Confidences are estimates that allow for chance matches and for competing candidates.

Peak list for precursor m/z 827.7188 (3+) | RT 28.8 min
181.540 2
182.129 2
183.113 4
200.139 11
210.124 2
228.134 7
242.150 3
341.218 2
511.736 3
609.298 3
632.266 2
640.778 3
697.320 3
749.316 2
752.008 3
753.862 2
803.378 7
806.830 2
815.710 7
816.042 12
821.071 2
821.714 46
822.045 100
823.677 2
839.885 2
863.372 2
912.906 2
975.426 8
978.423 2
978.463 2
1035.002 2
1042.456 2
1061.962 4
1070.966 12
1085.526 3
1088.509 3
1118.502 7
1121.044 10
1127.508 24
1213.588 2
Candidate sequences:
1. QVLGQMVIDEELLGDGHSYSPR and a calcium ion in place of two protons (+37.947 Da), position not fixed by the fragments, probability 90%
Source protein: Proteasome subunit beta type-4 (PSMB4, P28070)
Taxon: Homo sapiens
Precursor neutral mass: 2480.135 Da
Peak assignments:
mz,ion
609.298,y5+
803.378,y7+ +GH
975.426,y9+ +GD
1088.509,y10+ +L
806.830,y14++
863.372,y15++ +I
912.906,y16++ +V
978.423,y17++ +M
1042.456,y18++ +Q
1070.966,y19++ +G
1127.508,y20++ +L
752.008,y20+++
228.134,b2+ +QV
341.218,b3+ +L
1118.502,y20-H2O++
210.124,b2-H2O+
200.139,a2+
821.714,parent-H2O+++
822.045,parent-NH3+++

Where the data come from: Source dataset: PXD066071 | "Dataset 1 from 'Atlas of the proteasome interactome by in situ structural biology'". Source species: Homo sapiens. Sample conditions: treatment: in situ SDA crosslinking with UV; fraction: SEC fraction 6. The peptides result from digestion with trypsin. MS instrument: Orbitrap Eclipse.